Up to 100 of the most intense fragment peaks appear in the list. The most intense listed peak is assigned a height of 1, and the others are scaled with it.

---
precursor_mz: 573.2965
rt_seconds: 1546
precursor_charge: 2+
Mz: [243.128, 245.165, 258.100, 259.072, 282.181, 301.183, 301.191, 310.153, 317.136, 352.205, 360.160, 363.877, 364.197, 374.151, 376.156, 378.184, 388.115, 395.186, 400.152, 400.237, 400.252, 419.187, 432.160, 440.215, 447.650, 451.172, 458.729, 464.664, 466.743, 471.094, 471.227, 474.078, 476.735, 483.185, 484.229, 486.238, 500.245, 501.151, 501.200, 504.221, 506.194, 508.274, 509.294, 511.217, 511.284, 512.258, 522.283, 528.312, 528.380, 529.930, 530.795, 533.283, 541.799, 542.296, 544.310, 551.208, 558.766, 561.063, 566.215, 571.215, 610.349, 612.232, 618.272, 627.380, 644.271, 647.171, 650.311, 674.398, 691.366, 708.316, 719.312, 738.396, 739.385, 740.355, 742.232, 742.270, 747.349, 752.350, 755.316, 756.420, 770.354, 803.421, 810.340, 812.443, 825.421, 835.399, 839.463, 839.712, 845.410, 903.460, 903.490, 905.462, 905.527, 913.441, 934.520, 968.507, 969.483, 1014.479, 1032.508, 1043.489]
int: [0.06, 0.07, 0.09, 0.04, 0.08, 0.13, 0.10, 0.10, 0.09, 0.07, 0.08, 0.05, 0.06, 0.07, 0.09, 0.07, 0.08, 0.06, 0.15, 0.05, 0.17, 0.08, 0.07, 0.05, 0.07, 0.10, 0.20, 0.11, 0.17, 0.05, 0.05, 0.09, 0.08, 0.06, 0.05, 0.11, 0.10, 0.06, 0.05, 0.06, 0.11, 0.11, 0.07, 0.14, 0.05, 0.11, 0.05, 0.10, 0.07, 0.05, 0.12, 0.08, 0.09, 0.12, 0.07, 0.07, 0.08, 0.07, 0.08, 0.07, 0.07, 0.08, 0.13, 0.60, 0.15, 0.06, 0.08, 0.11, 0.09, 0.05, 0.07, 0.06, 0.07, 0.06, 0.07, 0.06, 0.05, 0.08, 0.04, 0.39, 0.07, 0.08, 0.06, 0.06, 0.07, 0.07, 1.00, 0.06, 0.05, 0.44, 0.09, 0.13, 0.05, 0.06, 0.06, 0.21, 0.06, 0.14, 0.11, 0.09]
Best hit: LEM[+15.9949]EVQVGPK
Match probability: 0.99
Modified residues: oxidation on M3 | Molecular formula: C49H84N12O17S | Cleavages seen: 7 of 9 | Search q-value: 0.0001 | Protein: Vitellogenin-1-like (LOC116055247, A0A8D0DBR7) | Protein positions: 1032-1041 | Precursor neutral mass: 1144.578 Da | Order not shown by the fragments: G8-K10
Peak assignments: y8-64 at 839.463; y6 at 627.380; y8 at 903.460; y7 at 756.420; y9-64 at 968.507; y4 at 400.252; y9-18 at 1014.479; b5 at 618.272; y3 at 301.183; y9 at 1032.508; y5 at 528.312; y6-17 at 610.349; y7-17 at 739.385; y5-17 at 511.284; b7 at 845.410; b4-18 at 501.200

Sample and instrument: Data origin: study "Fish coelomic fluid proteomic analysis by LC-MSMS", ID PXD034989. Proteins were cut into peptides with trypsin. Recorded on timsTOF Pro.